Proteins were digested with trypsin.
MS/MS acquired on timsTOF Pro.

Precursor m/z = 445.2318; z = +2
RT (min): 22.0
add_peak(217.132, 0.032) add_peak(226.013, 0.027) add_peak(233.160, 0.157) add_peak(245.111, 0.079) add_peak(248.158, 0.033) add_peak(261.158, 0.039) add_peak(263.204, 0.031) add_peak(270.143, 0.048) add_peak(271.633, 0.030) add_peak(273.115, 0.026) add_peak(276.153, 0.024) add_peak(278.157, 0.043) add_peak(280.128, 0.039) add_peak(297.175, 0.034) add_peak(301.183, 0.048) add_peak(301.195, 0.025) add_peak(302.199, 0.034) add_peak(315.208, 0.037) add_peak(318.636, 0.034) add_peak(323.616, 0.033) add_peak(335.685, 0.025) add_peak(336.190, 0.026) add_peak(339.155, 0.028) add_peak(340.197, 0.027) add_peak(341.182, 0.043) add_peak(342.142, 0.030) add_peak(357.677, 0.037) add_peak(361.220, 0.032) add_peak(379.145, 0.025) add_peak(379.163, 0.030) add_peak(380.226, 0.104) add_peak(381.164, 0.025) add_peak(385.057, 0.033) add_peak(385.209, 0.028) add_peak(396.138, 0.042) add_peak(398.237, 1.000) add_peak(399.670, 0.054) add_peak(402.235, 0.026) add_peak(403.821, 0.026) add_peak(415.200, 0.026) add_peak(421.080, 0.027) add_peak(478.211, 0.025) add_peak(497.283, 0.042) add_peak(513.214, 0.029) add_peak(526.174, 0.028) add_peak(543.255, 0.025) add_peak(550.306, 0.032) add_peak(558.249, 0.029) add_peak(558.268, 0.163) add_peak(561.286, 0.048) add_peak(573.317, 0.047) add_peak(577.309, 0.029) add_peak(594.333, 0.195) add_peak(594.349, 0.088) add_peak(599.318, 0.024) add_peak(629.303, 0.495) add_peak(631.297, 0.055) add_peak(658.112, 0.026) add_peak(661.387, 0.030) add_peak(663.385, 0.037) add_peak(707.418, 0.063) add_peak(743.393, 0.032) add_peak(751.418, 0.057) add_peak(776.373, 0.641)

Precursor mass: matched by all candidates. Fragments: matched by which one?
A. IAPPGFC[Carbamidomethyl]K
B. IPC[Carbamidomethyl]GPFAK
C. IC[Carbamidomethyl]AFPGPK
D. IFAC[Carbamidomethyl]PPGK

D (IFAC[Carbamidomethyl]PPGK). The b and y ions that match come to 1 for A, 1 for B, 3 for C and 6 for D.

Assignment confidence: 99%
Fragment assignments: 301.18 y3+; 398.24 y4+; 558.27 y5+; 629.30 y6+; 776.37 y7+; 261.16 b2+; 380.23 y4-H2O+